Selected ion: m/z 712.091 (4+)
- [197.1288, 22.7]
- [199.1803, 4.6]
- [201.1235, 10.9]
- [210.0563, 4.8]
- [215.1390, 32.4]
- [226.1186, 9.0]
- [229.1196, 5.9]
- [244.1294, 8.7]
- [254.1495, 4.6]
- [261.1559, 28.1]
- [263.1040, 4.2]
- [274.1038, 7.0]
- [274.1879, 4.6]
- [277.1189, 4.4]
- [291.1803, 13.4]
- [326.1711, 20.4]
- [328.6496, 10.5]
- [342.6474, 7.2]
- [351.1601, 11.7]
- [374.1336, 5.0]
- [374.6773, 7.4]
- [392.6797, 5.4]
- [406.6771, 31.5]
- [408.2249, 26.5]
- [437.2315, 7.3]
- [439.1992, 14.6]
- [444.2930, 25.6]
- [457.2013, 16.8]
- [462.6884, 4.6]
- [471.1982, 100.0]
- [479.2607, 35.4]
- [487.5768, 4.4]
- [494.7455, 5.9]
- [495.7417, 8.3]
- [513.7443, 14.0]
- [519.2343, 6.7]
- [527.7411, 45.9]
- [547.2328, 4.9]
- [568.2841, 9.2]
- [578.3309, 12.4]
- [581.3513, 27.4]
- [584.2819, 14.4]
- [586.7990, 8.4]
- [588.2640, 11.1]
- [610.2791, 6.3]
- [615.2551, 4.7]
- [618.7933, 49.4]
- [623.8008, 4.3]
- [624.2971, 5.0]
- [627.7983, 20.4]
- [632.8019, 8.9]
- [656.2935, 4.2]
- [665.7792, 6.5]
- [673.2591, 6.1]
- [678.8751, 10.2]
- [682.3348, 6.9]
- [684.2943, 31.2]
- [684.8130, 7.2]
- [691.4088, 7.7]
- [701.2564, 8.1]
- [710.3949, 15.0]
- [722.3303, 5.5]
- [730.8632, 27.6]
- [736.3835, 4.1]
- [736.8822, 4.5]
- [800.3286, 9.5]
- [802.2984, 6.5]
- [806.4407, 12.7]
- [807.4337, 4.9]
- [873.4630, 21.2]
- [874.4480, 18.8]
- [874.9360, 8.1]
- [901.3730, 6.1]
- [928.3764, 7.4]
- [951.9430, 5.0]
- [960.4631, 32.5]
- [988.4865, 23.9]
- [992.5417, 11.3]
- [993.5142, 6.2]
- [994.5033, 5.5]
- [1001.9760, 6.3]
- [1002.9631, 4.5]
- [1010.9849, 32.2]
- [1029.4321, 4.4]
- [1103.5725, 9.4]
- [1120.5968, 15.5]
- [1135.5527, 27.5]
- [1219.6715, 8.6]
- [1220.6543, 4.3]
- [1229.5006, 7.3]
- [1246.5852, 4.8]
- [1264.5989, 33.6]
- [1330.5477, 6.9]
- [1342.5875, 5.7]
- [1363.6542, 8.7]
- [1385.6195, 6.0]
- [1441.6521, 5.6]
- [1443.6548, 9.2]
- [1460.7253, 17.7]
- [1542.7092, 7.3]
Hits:
- M[+15.9949]NREHQELLSMPVEFDYEHGLVR | 99%
Elemental formula: C123H189N35O39S2; Matched intensity: 54%; Order not fixed by the main ion series: M1-E4, G20-L21, V22-R23
Peak assignments: 274.19 is y2; 444.29 is y4; 581.35 is y5; 291.18 is y5^2; 710.39 is y6; 873.46 is y7; 437.23 is y7^2; 988.49 is y8; 494.75 is y8^2; 1135.55 is y9; 568.28 is y9^2; 1264.60 is y10; 632.80 is y10^2; 1363.65 is y11; 682.33 is y11^2; 1460.73 is y12; 730.86 is y12^2; 487.58 is y12^3; 547.23 is b4; 684.29 is b5; 342.65 is b5^2; 406.68 is b6^2; 471.20 is b7^2; 527.74 is b8^2; 584.28 is b9^2; 627.80 is b10^2; 1385.62 is b11; 1246.59 is y10-H2O; 623.80 is y10-H2O^2; 462.69 is b7-NH3^2; 618.79 is b10-H2O^2; 519.23 is a4; 656.29 is a5; 197.13 is int(PV); 201.12 is int(LS); 229.12 is int(VE); 263.10 is int(FD); 277.12 is int(EF); 326.17 is int(PVE); 588.26 is int(PVEFD); 624.30 is y10-H2O^2 isotope
Probable second peptide in the scan: ITGDFEDHVQSVDIVAFNK/3 at m/z 712.02, with 215.14 is b2; 261.16 is y2; 408.22 is y3; 479.26 is y4; 578.33 is y5; 806.44 is y7; 992.54 is y9; 1120.60 is y10; 1219.67 is y11

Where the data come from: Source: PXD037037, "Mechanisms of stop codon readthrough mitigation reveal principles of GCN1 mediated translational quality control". Species in the dataset: Caenorhabditis elegans and Homo sapiens. The sample was digested using trypsin. Setup: Q Exactive HF, HCD.